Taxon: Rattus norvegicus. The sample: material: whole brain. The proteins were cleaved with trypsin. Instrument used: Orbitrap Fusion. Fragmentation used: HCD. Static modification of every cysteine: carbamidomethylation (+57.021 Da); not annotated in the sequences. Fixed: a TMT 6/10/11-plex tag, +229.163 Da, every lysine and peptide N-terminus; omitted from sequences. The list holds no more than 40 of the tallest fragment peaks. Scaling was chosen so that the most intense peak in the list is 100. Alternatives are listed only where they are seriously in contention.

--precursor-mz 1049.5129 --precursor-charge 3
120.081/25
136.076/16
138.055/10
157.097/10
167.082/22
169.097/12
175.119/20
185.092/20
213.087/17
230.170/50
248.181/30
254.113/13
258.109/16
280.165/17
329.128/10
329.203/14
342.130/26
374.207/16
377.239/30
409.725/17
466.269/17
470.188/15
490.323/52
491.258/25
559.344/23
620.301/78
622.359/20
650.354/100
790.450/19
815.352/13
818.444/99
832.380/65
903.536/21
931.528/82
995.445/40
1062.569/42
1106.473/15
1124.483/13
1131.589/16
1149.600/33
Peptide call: FLCPAIMSPSLFGLMQEYPDEQTSR
Assignment confidence: 99%
Other candidates: nothing close
Modifications: only the fixed ones
Formula: C137[13C]4H217N32[15N]O42S3
Protein: Ras/Rap GTPase-activating protein SynGAP (Syngap1, Q9QUH6)
Location: 597-621
Neutral mass: 3145.517 Da
Matched peaks:
120.081  imm. F
136.076  imm. Y
157.097  internal SP-CO
167.082  internal SP-H2O
169.097  internal PA
175.119  y1
185.092  internal SP
213.087  internal PD
230.170  cleaved tag
258.109  internal QE
329.128  internal CPA
342.130  internal PDE
377.239  b1
470.188  internal PDEQ
490.323  b2
491.258  y4
620.301  y5
622.359  a3
650.354  b3
790.450  a5
815.352  y7-NH3
818.444  b5
832.380  y7
903.536  a6
931.528  b6
995.445  y8
1062.569  b7
1106.473  y9-H2O
1124.483  y9
1131.589  b8-H2O
1149.600  b8